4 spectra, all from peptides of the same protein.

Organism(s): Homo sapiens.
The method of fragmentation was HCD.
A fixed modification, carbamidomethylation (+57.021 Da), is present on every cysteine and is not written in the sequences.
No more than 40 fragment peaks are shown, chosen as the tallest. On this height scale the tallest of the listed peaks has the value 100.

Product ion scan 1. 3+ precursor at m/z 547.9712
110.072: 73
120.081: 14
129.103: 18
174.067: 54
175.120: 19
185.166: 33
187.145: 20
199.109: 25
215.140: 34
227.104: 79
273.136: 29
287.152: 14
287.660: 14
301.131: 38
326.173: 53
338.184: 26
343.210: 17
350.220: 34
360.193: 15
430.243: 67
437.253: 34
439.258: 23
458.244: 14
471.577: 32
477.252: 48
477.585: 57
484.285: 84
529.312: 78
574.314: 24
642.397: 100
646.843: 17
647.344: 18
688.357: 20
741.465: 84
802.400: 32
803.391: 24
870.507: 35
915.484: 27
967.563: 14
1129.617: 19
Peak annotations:
| m/z | ion |
|---|---|
| 175.120 | y1 |
| 338.184 | y2 |
| 437.253 | y3 |
| 574.314 | y4 |
| 287.660 | y4²⁺ |
| 688.357 | y5 |
| 802.400 | y6 |
| 915.484 | y7 |
| 458.244 | y7²⁺ |
| 1129.617 | y9 |
| 646.843 | y10²⁺ |
| 477.252 | y11³⁺ |
| 350.220 | b3 |
| 185.166 | a2 |
| 110.072 | immonium H |
| 477.585 | y11³⁺ isotope |
| 647.344 | y10²⁺ isotope |
Assignment: IVHYTILNNHVYR - firm, 99%

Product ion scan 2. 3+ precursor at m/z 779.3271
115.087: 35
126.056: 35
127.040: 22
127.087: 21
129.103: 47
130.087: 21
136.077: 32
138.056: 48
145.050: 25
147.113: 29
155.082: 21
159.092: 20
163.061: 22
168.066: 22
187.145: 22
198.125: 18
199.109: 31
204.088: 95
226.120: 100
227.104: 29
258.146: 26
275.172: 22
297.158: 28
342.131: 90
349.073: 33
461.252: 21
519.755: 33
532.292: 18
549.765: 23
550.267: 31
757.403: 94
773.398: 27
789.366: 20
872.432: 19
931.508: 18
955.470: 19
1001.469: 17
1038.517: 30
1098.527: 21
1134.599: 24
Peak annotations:
| m/z | ion |
|---|---|
| 147.113 | y1 |
| 275.172 | y2 |
| 461.252 | y3 |
| 532.292 | y4 |
| 757.403 | y6 |
| 872.432 | y7 |
| 1001.469 | y8 |
| 1098.527 | y9 |
| 549.765 | y9²⁺ |
| 789.366 | b6 |
| 129.103 | y1-H2O |
| 130.087 | y1-NH3 |
| 258.146 | y2-NH3 |
| 297.158 | internal-PQA |
| 342.131 | internal-PED |
| 136.077 | immonium Y |
| 159.092 | immonium W |
| 550.267 | y9²⁺ isotope |
Assignment: PVYHEYCECPEDPQAWQK - good, 90%

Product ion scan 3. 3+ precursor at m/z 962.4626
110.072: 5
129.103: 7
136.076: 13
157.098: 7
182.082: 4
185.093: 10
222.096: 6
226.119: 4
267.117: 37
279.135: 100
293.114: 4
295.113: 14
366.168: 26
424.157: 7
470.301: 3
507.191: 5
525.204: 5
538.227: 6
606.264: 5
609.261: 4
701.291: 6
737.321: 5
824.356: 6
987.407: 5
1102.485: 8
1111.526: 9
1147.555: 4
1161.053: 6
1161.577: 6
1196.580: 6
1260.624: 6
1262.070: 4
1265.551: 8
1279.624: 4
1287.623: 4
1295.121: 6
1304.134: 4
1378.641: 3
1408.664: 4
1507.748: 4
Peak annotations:
| m/z | ion |
|---|---|
| 182.082 | y1 |
| 279.135 | y2 |
| 366.168 | y3 |
| 1102.485 | y10 |
| 1265.551 | y11 |
| 1378.641 | y12 |
| 295.113 | b2 |
| 424.157 | b3 |
| 525.204 | b4 |
| 1279.624 | b11 |
| 1408.664 | b12 |
| 1507.748 | b13 |
| 1111.526 | b19²⁺ |
| 1161.053 | b20²⁺ |
| 1196.580 | b21²⁺ |
| 1304.134 | b23²⁺ |
| 1287.623 | y23-NH3²⁺ |
| 507.191 | b4-H2O |
| 606.264 | b5-H2O |
| 1295.121 | b23-H2O²⁺ |
| 267.117 | a2 |
| 157.098 | internal-SP-CO |
| 185.093 | internal-SP |
| 293.114 | internal-YE |
| 470.301 | internal-KIEV |
| 110.072 | immonium H |
| 136.076 | immonium Y |
Assignment: MYETVDEGLKIEVLYGDEHVAQSPY - firm, 99%

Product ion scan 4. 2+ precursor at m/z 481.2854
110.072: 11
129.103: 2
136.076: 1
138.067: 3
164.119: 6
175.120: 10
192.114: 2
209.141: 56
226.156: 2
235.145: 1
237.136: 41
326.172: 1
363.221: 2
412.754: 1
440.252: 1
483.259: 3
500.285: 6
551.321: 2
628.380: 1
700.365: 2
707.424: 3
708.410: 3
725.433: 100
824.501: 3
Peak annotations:
| m/z | ion |
|---|---|
| 175.120 | y1 |
| 500.285 | y4 |
| 628.380 | y5 |
| 725.433 | y6 |
| 363.221 | y6²⁺ |
| 824.501 | y7 |
| 412.754 | y7²⁺ |
| 237.136 | b2 |
| 483.259 | y4-NH3 |
| 707.424 | y6-H2O |
| 708.410 | y6-NH3 |
| 209.141 | a2 |
| 226.156 | internal-PK |
| 326.172 | internal-PLD |
| 551.321 | internal-PKPLD |
| 110.072 | immonium H |
Assignment: HVPKPLDR - firm, 99%

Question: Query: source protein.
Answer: Protein O-glucosyltransferase 3 (POGLUT3, Q7Z4H8).

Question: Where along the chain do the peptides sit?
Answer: HVPKPLDR (88-95), MYETVDEGLKIEVLYGDEHVAQSPY (106-130), PVYHEYCECPEDPQAWQK (135-152), IVHYTILNNHVYR (193-205).

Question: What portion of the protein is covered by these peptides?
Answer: 64 of 507 residues (13%).